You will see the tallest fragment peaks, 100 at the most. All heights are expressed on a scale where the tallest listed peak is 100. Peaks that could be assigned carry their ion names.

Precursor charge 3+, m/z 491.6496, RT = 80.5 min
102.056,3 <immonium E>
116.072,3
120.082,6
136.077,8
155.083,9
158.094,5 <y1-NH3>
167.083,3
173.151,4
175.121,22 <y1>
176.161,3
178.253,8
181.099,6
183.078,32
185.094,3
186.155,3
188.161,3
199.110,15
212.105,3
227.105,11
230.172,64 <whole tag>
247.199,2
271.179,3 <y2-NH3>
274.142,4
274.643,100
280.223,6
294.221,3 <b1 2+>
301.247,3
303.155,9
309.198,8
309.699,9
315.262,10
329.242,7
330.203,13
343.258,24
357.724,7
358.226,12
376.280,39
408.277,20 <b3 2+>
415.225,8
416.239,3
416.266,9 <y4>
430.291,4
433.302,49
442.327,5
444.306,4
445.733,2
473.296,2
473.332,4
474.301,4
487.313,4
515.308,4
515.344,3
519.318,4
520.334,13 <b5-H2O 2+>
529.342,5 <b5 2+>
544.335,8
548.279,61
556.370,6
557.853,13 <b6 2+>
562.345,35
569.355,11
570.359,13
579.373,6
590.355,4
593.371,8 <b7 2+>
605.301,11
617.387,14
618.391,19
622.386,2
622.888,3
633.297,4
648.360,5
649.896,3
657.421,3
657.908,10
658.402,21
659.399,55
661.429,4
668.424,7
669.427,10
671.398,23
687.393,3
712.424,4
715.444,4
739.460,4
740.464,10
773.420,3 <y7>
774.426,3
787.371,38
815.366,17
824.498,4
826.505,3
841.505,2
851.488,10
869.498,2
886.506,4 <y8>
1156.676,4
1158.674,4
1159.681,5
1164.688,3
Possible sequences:
- (+229.16)-K(+229.16)LDLEGALR: 0.90
Mods: a TMT 6/10/11-plex tag on the N-terminus and a TMT 6/10/11-plex tag on K1
Mass error: +9.6 ppm
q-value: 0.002
From protein: Single-stranded-DNA-specific exonuclease RecJ (Dhaf_3611, B8FQU1)
Protein positions: 760-768
Protein's organism: Desulfitobacterium hafniense
Observed mass: 1471.927 Da

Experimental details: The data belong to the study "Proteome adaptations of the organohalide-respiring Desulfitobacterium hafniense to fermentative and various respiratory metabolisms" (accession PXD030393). Species sampled: Desulfitobacterium hafniense DCB-2. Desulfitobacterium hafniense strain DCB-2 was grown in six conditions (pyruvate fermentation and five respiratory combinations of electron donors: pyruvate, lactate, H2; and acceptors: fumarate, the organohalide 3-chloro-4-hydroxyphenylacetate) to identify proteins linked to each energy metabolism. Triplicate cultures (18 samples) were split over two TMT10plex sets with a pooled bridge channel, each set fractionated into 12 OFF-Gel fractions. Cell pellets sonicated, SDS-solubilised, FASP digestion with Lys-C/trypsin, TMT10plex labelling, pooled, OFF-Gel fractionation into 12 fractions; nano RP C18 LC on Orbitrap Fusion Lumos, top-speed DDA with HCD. Sample details: strain: DCB-2; material: cells; extract: OFF-Gel peptide fraction; fraction: 07. The enzyme used for digestion was trypsin. These are HCD spectra acquired on Orbitrap Fusion Lumos.